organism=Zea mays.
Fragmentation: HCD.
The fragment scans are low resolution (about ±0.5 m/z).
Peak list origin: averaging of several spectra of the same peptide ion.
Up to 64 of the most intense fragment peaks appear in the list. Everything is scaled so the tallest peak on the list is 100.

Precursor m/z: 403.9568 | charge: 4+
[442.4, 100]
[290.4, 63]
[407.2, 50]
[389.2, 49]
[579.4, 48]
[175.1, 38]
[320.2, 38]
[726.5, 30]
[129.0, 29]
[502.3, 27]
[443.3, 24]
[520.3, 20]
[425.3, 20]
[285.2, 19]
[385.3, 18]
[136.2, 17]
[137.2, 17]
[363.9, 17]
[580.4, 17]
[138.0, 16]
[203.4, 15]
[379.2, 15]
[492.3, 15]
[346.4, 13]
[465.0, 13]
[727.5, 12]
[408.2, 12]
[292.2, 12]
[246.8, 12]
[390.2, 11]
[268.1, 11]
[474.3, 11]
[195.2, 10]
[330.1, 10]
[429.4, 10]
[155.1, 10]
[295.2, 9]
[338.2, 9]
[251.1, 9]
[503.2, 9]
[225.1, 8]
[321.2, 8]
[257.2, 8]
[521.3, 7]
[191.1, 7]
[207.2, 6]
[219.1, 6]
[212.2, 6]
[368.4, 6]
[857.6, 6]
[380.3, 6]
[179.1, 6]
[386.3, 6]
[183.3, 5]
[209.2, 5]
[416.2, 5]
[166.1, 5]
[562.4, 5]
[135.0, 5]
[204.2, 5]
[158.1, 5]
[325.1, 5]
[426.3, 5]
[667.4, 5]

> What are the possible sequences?
EAHSLFAMFHGPIR
Confidence: 0.99

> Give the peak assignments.
175.1: y1+; 385.3: y3+; 442.4: y4+; 579.4: y5+; 290.4: y5++; 726.5: y6+; 363.9: y6++; 857.6: y7+; 429.4: y7++; 465.0: y8++; 338.2: b3+; 425.3: b4+; 368.4: y3-NH3+; 562.4: y5-NH3+; 320.2: b3-H2O+; 407.2: b4-H2O+; 520.3: b5-H2O+; 667.4: b6-H2O+; 386.3: y3+ M+1; 408.2: b4-H2O+ M+1; 426.3: b4+ M+1; 443.3: y4+ M+1; 521.3: b5-H2O+ M+1; 580.4: y5+ M+1; 727.5: y6+ M+1

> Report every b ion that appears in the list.
b3 and b4.

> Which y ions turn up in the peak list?
y1, y3, y4, y5, y6, y7 and y8.